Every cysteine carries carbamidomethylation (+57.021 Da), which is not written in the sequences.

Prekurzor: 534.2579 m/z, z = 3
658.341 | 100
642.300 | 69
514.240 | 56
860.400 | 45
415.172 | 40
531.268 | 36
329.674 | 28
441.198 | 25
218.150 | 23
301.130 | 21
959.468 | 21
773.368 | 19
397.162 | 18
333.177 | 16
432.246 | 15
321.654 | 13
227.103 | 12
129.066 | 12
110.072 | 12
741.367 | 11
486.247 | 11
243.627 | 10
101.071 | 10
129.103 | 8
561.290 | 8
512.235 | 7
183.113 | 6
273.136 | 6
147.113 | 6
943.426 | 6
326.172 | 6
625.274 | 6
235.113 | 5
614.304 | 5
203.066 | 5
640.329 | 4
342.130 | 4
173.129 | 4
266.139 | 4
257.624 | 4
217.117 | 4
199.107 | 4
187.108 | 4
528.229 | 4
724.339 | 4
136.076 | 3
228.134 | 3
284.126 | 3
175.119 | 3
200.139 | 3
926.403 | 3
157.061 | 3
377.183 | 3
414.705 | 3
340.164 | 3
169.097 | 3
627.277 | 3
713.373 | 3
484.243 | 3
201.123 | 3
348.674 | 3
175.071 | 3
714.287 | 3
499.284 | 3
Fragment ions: 147.11 [y1 +K]; 218.15 [y2 +A]; 333.18 [y3 +D]; 432.25 [y4 +V]; 561.29 [y5 +E]; 658.34 [y6 +P]; 329.67 [y6++]; 773.37 [y7 +D]; 860.40 [y8 +S]; 959.47 [y9 +V]; 301.13 [b2 +HY]; 415.17 [b3 +N]; 514.24 [b4 +V]; 257.62 [b4++]; 642.30 [b5 +Q]; 321.65 [b5++]; 741.37 [b6 +V]; 414.71 [b7++ +S]; 943.43 [b8 +D]; 129.10 [y1-H2O]; 200.14 [y2-H2O]; 201.12 [y2-NH3]; 640.33 [y6-H2O]; 397.16 [b3-H2O]; 625.27 [b5-NH3]; 724.34 [b6-NH3]; 926.40 [b8-NH3]; 512.24 [b9-NH3++]; 273.14 [a2]; 486.25 [a4]; 614.30 [a5]; 713.37 [a6]; 169.10 [internal VS-H2O]; 175.07 [internal SD-CO]; 187.11 [internal VS]; 199.11 [internal PE-CO]; 203.07 [internal SD]; 227.10 [internal PE]; 228.13 [internal VQ]; 326.17 [internal PEV]; 342.13 [internal DPE]; 377.18 [internal YNV]; 441.20 [internal DPEV]; 101.07 [imm Q]; 110.07 [imm H]; 136.08 [imm Y]
Peptide call: HYNVQVSDPEVDAK
Match confidence: firm, 99%
Formula: C69H105N19O25
Error: -0.6 ppm
Share of listed intensity explained: 86%
Bond coverage: 12 of 13
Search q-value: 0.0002
From protein: 2-oxoglutarate dehydrogenase E1 component (VC_2087, Q9KQB3)
Location: 76-89
Measured neutral mass: 1599.752 Da

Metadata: Origin (species): Vibrio cholerae O1 biovar El Tor str. N16961. Conditions of this sample: strain: N16961; material: membrane fraction; fraction: gel band 10. The proteins were cleaved with trypsin. Acquired on Orbitrap Fusion Lumos.